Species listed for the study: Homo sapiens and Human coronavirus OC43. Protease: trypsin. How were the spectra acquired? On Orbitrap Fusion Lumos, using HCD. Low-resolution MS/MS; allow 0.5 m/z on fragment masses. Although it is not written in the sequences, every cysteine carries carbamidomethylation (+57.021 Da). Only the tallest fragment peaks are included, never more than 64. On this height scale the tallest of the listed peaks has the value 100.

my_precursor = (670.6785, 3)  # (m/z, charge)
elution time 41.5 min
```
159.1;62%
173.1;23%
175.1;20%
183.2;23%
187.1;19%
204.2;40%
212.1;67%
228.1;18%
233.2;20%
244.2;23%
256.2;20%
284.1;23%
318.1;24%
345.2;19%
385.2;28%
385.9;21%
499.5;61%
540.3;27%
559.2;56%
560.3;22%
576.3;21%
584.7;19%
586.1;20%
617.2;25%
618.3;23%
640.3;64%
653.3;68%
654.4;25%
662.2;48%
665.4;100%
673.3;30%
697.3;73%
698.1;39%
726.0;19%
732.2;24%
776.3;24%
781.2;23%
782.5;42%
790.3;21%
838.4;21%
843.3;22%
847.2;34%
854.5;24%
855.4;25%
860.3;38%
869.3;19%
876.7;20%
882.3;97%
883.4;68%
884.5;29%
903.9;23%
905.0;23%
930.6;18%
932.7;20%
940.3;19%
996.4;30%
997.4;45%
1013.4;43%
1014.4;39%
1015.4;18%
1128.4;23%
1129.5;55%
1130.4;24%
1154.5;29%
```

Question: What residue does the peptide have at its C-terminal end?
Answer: K, lysine.

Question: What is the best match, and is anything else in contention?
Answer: RSVSELPIMHQDWLNGK
Confidence in the match: 0.99

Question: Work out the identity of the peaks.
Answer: y2 at 204.2, y3 at 318.1, y5 at 617.2, y6 at 732.2, y7 at 860.3, y8 at 997.4, y8^2 at 499.5, y9 at 1128.4, b2 at 244.2, b5 at 559.2, b7^2 at 385.2, b8 at 882.3, b9 at 1013.4, b12^2 at 697.3, b13^2 at 790.3, b14^2 at 847.2, b15^2 at 903.9, b16^2 at 932.7, y7-NH3 at 843.3, W immonium at 159.1, b5 isotope at 560.3, b8 isotope at 883.4

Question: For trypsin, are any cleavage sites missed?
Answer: 1, namely after R1.